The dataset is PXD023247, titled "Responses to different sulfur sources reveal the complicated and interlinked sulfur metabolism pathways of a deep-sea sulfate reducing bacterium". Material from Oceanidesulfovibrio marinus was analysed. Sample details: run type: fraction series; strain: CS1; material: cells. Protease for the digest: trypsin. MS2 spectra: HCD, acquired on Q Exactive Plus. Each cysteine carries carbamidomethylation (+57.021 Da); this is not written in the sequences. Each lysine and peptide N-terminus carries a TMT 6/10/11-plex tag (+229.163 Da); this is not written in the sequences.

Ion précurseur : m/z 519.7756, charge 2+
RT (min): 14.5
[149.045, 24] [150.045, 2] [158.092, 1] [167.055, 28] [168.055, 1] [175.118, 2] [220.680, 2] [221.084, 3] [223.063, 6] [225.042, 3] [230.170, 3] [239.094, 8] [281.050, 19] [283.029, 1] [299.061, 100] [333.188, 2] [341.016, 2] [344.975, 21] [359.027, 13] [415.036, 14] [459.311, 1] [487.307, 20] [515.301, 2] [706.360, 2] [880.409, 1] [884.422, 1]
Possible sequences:
#1 EFAETGR (confidence 90%)
PTMs: only the fixed ones; Precursor error: +2.1 ppm; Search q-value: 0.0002; Organism: Oceanidesulfovibrio marinus; Observed mass: 1037.537 Da; Order not fixed by the main ion series: E1-E4, T5-G6
Identified fragments:
158.092 y1-NH3
175.118 y1
230.170 tag ion
333.188 y3
706.360 b4